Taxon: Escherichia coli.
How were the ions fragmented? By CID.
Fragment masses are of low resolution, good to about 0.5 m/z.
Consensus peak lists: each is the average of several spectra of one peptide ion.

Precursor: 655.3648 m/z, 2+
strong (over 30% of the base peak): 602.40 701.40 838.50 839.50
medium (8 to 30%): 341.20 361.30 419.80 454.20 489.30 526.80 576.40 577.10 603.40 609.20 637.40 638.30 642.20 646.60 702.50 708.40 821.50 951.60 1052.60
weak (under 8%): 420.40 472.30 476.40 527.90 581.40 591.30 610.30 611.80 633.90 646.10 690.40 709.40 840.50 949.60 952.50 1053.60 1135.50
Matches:
1. SAVTIHVLQGER - high
Modified residues: none | Calculated mass: 1308.7150 Da | Explained intensity: 82% | Protein match: Chaperone protein DnaK (dnaK, P0A6Y8) | Residues: 434-445 | Species: Escherichia coli | Order not shown by the fragments: G10-R12
Matched peaks: 341.20 (b4-H2O); 361.30 (y3); 419.80 (y7++); 454.20 (b5-H2O); 476.40 (y8++); 489.30 (y4); 526.80 (y9++); 576.40 (y10++); 581.40 (a6); 591.30 (b6-H2O); 602.40 (y5); 603.40 (y5 M+1); 611.80 (y11++); 646.60 (p-H2O++); 690.40 (b7-H2O); 701.40 (y6); 702.50 (y6 M+1); 708.40 (b7); 709.40 (b7 M+1); 821.50 (b8); 838.50 (y7); 839.50 (y7 M+1); 949.60 (b9); 951.60 (y8); 952.50 (y8 M+1); 1052.60 (y9); 1053.60 (y9 M+1)